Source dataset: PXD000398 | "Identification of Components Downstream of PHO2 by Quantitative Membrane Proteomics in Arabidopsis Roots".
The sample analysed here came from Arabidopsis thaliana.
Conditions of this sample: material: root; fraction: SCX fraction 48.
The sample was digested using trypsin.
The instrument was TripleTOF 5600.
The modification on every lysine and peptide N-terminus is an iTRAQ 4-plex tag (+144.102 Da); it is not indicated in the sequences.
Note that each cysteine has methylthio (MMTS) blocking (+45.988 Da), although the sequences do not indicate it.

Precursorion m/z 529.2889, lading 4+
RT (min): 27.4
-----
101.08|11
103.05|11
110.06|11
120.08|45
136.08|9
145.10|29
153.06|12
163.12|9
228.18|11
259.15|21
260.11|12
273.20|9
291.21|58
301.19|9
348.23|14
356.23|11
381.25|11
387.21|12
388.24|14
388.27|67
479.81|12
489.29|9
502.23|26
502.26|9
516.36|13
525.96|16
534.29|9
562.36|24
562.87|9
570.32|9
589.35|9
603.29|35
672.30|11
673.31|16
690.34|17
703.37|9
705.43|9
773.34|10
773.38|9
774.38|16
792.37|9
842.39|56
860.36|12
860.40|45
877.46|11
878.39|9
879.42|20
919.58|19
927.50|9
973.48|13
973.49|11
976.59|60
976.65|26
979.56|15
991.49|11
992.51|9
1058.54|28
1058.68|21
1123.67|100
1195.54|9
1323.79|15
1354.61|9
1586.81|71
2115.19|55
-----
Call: NQDTSTSIFGASTKPK (very high, 99%)
PTMs: only the fixed ones; Theoretical neutral mass: 2113.1381 Da; Precursor mass error: -5.5 ppm; Matched intensity: 39%; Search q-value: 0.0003; Residues the ladder does not order: S5-T6, A11-K14
Peak identities: b1 = 259.15 | y1-H2O = 273.20 | y1 = 291.21 | b2 = 387.21 | y2 = 388.27 | b3 = 502.23 | b4 = 603.29 | b5-H2O = 672.30 | b7-H2O = 860.40 | b7 = 878.39 | y6 = 919.58 | b8-H2O = 973.48 | y7 = 976.59 | b8 = 991.49 | y8 = 1123.67 | y10 = 1323.79